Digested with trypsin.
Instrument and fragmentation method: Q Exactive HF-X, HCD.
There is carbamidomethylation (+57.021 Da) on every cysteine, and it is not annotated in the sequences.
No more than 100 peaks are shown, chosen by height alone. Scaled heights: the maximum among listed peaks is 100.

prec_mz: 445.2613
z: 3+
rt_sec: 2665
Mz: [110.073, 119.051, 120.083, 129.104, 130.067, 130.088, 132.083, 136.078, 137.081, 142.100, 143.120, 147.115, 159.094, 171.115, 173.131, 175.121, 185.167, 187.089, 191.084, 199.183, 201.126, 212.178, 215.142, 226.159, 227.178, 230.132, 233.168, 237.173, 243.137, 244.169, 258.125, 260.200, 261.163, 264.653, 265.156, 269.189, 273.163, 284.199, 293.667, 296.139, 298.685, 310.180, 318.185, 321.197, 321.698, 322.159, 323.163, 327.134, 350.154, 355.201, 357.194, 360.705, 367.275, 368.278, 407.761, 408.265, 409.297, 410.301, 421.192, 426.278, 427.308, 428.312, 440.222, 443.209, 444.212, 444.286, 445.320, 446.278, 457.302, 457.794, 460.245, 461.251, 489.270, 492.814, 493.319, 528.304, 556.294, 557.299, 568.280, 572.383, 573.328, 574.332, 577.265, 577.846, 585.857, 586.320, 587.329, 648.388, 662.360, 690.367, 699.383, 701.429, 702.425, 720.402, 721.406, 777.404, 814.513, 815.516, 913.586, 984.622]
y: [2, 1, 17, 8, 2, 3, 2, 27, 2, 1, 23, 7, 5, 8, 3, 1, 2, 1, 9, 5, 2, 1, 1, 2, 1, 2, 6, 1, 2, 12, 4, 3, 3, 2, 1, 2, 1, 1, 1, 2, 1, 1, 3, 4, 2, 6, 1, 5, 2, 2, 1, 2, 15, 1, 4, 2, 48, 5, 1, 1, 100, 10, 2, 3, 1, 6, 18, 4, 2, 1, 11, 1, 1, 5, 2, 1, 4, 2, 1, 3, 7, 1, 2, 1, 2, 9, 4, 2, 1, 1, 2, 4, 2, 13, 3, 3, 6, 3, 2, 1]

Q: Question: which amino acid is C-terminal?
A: Lysine [K].

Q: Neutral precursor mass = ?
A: 1332.762 Da = 3 × (m/z − 1.00728).

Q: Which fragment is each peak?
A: 147.115 -> y1 +K, 572.383 -> y5, 701.429 -> y6 +E, 814.513 -> y7 +L, 407.761 -> y7²⁺, 913.586 -> y8 +V, 984.622 -> y9 +A, 492.814 -> y9²⁺, 585.857 -> y10²⁺ +W, 350.154 -> b2 +YW, 421.192 -> b3 +A, 129.104 -> y1-H2O, 130.088 -> y1-NH3, 426.278 -> y4-H2O, 322.159 -> a2, 136.078 -> imm Y, 159.094 -> imm W, 137.081 -> imm Y+i, 323.163 -> a2+i, 408.265 -> y7²⁺+i, 493.319 -> y9²⁺+i, 815.516 -> y7+i

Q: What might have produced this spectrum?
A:
#1 YWAVLEKPTVK | almost certain, 99%
Probable co-eluting peptide: GLFISEPK/2 at m/z 445.76, with 171.115 -> b2, 244.169 -> y2, 318.185 -> b3, 460.245 -> y4, 573.328 -> y5, 720.402 -> y6